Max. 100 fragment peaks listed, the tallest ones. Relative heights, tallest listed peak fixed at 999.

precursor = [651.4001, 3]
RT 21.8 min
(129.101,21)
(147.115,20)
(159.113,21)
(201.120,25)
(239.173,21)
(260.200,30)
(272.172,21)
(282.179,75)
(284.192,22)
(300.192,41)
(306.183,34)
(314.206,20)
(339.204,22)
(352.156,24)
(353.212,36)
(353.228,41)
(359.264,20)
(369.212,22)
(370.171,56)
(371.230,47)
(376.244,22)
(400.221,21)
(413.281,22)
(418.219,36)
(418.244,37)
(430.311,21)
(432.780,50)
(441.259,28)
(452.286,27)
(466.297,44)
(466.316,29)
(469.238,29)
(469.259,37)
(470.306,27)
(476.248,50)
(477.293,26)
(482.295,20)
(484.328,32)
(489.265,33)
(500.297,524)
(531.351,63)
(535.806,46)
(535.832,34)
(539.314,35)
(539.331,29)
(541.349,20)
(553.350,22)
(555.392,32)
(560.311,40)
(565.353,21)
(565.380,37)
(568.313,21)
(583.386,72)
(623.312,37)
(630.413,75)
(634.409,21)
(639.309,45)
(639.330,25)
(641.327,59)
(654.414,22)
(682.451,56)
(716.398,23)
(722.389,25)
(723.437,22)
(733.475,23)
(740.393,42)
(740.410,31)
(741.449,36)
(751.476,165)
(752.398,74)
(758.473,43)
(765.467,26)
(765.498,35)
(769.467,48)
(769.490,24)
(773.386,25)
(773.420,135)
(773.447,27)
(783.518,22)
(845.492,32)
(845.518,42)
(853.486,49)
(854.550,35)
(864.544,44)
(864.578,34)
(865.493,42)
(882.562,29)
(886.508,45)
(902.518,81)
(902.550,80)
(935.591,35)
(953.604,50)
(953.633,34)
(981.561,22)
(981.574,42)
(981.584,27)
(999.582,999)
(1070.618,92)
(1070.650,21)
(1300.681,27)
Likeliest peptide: VSLLGLVSLAPGSQVTAVLK 99%
PTMs: none
Chemical formula: C89H158N22O26
Calculated mass: 1951.1718 Da
Precursor error: +3.4 ppm
Cleavages seen: 17 of 19
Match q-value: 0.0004
Ion assignments: y1 (147.115) | y2 (260.200) | y3 (359.264) | y4 (430.311) | y5 (531.351) | y6 (630.413) | y7 (758.473) | y8 (845.518) | y9 (902.518) | y10 (999.582) | y10++ (500.297) | y11 (1070.618) | y11++ (535.806) | b3 (300.192) | b4 (413.281) | b5 (470.306) | b6 (583.386) | b7 (682.451) | b8 (769.490) | b9 (882.562) | b10 (953.604) | y1-H2O (129.101) | y7-NH3 (741.449) | y7-NH3++ (371.230) | y10-H2O (981.574) | b3-H2O (282.179) | b5-H2O (452.286) | b6-H2O (565.380) | b8-H2O (751.476) | b9-H2O (864.544) | b10-H2O (935.591) | a2 (159.113) | internal SLL (314.206) | internal LAPG (339.204) | internal SLAP (369.212) | internal PGSQ (370.171) | internal QVTA (400.221) | internal PGSQV (469.238)

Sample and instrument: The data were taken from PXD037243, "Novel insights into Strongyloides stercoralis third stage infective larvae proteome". Sample species: Strongyloides stercoralis. Protein digestion was performed with trypsin. Tandem mass spectra were obtained on TripleTOF 5600.